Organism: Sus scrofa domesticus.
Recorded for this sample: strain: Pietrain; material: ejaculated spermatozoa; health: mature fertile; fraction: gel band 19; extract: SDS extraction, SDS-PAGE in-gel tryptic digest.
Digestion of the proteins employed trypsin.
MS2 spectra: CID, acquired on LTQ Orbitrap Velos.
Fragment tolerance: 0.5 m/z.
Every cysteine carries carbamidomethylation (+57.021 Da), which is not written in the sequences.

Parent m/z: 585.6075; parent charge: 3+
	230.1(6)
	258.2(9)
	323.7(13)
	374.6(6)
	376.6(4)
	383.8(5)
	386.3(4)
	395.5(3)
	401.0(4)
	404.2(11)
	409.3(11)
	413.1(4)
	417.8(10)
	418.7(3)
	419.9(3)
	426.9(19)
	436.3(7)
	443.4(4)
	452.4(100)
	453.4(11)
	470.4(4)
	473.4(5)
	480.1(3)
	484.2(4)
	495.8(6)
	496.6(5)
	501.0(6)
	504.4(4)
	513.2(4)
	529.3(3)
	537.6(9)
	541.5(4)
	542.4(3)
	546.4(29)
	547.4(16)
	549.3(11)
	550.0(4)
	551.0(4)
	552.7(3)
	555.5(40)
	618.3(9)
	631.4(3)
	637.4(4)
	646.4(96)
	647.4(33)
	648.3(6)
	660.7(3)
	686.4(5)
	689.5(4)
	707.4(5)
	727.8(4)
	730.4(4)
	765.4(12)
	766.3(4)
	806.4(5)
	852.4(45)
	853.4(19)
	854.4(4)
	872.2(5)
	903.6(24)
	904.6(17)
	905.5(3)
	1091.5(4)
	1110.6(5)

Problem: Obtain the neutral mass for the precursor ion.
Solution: 1753.801 Da; that is (m/z − 1.00728) times 3.

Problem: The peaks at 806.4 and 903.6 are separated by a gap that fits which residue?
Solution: gap=97.2; residue=proline (P); residue mass=97.1

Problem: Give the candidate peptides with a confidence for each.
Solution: {"KGGTCNFSPCPLFNR": "99%"}

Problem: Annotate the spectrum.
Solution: 323.7 -> y5^2 | 404.2 -> y6^2 | 417.8 -> b8-18^2 | 426.9 -> b8^2 | 436.3 -> y3 | 452.4 -> y7^2 | 495.8 -> y8^2 | 546.4 -> b10-18^2 | 549.3 -> y4 | 555.5 -> b10^2 | 618.3 -> b6 | 646.4 -> y5 | 647.4 -> y5 M+1 | 765.4 -> b7 | 766.3 -> b7 M+1 | 806.4 -> y6 | 852.4 -> b8 | 853.4 -> b8 M+1 | 903.6 -> y7 | 904.6 -> y7 M+1 | 1091.5 -> b10-18